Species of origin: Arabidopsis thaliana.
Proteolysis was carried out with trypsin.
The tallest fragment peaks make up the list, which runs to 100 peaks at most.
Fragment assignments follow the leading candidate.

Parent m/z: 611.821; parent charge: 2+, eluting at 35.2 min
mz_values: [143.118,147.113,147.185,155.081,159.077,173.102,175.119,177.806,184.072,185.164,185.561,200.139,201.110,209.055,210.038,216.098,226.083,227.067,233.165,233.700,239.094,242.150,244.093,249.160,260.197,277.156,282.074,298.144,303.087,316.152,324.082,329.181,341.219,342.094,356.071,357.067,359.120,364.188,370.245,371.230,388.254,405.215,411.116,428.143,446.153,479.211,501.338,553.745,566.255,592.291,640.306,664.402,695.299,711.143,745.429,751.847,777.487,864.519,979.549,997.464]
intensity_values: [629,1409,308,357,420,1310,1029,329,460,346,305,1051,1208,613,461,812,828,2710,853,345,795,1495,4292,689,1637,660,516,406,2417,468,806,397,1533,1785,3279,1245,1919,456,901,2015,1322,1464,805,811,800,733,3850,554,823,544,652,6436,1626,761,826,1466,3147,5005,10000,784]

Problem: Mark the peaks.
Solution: 147.11 is y(1); 260.20 is y(2); 388.25 is y(3); 501.34 is y(4); 664.40 is y(5); 777.49 is y(6); 864.52 is y(7); 979.55 is y(8); 244.09 is b(2); 359.12 is b(3); 446.15 is b(4); 370.25 is y(3)-H2O; 371.23 is y(3)-NH3; 226.08 is b(2)-H2O; 227.07 is b(2)-NH3; 342.09 is b(3)-NH3; 428.14 is b(4)-H2O; 216.10 is a(2); 242.15 is int(LQ); 249.16 is int(LY-CO); 277.16 is int(LY); 316.15 is int(DSL); 364.19 is int(SLY); 405.22 is int(YLQ); 479.21 is int(DSLY)

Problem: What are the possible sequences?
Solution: DQDSLYLQLK
Posterior probability: 0.99

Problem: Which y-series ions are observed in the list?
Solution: y1, y2, y3, y4, y5, y6, y7 and y8.

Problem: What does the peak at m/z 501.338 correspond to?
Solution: m/z 501.338, ion y(4), the last 4 residues (LQLK), charge 1+.

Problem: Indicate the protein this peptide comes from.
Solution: Probable alpha,alpha-trehalose-phosphate synthase [UDP-forming] 7 (TPS7, Q9LMI0), residues 84 to 93.

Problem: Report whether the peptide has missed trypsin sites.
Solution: No.